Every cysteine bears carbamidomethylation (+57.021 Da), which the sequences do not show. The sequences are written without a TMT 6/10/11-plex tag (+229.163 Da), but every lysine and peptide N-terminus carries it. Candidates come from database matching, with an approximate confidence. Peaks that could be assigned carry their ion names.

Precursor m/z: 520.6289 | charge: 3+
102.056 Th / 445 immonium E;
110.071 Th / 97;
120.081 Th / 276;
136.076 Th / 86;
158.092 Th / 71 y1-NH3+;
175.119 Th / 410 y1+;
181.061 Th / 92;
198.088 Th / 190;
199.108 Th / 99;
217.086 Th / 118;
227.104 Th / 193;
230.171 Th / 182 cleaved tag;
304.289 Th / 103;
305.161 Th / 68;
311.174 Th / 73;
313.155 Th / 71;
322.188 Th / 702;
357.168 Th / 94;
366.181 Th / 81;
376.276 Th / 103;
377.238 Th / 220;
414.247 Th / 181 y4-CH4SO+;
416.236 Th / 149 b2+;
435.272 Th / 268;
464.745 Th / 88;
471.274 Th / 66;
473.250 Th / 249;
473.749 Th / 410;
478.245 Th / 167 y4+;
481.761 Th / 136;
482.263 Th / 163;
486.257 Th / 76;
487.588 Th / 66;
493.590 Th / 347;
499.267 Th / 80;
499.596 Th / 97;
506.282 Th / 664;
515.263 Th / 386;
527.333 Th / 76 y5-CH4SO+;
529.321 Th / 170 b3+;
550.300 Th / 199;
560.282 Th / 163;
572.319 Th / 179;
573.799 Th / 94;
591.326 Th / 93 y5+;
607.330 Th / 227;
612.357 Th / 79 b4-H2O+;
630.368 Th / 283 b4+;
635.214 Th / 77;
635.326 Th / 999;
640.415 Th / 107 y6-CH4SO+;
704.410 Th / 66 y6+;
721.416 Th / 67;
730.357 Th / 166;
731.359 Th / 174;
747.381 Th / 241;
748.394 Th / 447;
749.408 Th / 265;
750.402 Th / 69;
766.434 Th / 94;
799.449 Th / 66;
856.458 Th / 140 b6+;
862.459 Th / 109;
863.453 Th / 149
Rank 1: GEITPELLGVM[+15.9949]R
Match confidence: high, 90%
Modified residues: oxidation on M11
Chemical formula: C65[13C]4H119N16[15N]O21S
Calculated mass: 1558.8592 Da
Precursor error: +3.7 ppm
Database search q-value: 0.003
Source protein: Guanine nucleotide-binding protein G(z) subunit alpha (Gnaz, P19627)
Organism: Rattus norvegicus
Neutral mass: 1558.865 Da
Order not fixed by the main ion series: G1-E2, P5-E6, G9-M11

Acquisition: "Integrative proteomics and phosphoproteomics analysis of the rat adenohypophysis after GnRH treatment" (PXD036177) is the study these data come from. The sample was prepared from Rattus norvegicus. Sample details: material: adenohypophysis; multiplexed conditions: negative control and GnRH (gonadorelin) treated. Digestion enzyme: trypsin. Mass spectrometer Q Exactive HF, fragmentation HCD.